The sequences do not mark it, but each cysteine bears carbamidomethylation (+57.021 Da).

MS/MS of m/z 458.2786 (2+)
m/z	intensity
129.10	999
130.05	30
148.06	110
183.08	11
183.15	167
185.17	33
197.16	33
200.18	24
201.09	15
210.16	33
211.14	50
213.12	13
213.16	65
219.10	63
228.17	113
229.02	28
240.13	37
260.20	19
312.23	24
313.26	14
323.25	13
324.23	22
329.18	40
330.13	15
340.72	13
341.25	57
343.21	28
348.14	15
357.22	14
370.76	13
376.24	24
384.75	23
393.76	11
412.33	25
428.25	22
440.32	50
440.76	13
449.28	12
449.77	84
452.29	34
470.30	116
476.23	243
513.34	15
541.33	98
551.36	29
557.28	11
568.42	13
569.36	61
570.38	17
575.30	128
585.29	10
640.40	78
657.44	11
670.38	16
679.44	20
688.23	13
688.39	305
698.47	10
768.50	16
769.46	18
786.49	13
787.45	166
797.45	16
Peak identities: 148.06 (y1), 219.10 (y2), 348.14 (y3), 476.23 (y4), 575.30 (y5), 688.39 (y6), 787.45 (y7), 228.17 (b2), 341.25 (b3), 440.32 (b4), 568.42 (b5), 768.50 (b7), 384.75 (b7++), 130.05 (y1-H2O), 201.09 (y2-H2O), 330.13 (y3-H2O), 670.38 (y6-H2O), 210.16 (b2-H2O), 211.14 (b2-NH3), 323.25 (b3-H2O), 324.23 (b3-NH3), 340.72 (b6-NH3++), 376.24 (b7-NH3++), 200.18 (a2), 313.26 (a3), 412.33 (a4), 449.28 (p-H2O++), 449.77 (p-NH3++), 185.17 (int(VL-CO)), 213.16 (int(VL)), 312.23 (int(VLV)), 329.18 (int(KEA)), 428.25 (int(VKEA)), 470.30 (int(LVKE))
Best hit: KVLVKEAE
ID confidence: very strong, 99%
Other possibilities: none
Mods: none
Molecular formula: C41H74N10O13
Precursor error: -1.1 ppm
Explained intensity: 52%
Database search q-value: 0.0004
Protein match: Reticulon-4 (RTN4, Q9NQC3)
Location: 971-978

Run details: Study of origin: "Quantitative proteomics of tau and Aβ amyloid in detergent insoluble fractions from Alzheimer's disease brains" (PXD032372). Source organism: Homo sapiens. The sample: material: frontal cortex; clinical group: Alzheimer's disease. The digesting enzyme was Lys-N. Note that the data were acquired on Orbitrap Eclipse with HCD fragmentation.